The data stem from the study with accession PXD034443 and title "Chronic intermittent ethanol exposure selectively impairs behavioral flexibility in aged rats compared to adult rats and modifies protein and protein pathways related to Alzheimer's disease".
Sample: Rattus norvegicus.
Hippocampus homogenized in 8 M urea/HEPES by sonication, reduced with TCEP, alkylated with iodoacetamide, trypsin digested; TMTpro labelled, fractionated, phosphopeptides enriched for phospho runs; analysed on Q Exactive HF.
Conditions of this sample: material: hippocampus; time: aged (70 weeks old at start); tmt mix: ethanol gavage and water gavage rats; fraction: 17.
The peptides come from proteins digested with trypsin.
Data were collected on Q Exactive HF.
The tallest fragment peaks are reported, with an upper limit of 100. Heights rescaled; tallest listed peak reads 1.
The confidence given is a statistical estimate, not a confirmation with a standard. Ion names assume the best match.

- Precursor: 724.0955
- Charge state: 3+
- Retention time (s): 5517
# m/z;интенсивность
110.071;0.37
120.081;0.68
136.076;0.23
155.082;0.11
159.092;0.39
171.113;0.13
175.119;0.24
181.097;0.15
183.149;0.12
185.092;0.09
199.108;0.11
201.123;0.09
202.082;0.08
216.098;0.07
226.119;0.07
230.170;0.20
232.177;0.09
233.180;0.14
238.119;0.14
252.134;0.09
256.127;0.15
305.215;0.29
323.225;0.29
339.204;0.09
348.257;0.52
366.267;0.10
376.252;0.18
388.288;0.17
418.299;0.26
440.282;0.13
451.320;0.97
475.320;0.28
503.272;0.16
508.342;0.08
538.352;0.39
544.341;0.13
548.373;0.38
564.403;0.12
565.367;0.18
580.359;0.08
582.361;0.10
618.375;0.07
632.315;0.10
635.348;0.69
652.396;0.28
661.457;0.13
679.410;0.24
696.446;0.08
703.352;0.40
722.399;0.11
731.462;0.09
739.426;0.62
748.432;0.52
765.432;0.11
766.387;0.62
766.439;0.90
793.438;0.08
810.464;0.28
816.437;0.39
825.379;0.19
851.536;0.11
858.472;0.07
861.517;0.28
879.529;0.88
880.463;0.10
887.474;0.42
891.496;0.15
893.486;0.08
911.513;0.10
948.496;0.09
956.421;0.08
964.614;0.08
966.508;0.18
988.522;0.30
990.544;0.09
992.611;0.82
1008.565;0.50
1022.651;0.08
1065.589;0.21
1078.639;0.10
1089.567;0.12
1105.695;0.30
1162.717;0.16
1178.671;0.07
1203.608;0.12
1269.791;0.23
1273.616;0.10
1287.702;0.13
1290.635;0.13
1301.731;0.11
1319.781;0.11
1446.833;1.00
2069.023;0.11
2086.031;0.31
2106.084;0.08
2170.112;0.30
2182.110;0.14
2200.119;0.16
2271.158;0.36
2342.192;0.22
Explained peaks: y1 at 451.32; b4 at 766.44; b5 at 879.53; b6 at 992.61; imm(F) at 120.08; y4 at 739.43; b4-H2O at 748.43; y7 at 1008.57; y2 at 538.35; b7 at 1105.70; tag ion at 305.22; y3 at 652.40; y5 at 810.46; b5-H2O at 861.52; b1 at 418.30; b3 at 679.41; y8 at 1065.59; b2 at 565.37; b8 at 1162.72; int. GPT at 256.13; int. GPT-H2O at 238.12; y4-NH3 at 722.40; a5 at 851.54; y6 at 911.51; y5-NH3 at 793.44; a6 at 964.61; y9 at 1178.67
What it could be:
1. [+304.2071]-LFNSLLLGPTASNSK[+304.2071] [secure]
Theoretical neutral mass: 2169.2654 Da; Precursor error: -0.4 ppm; Bond coverage: 14 of 14; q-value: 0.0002; Taxon: Rattus norvegicus; Residues the ladder does not order: none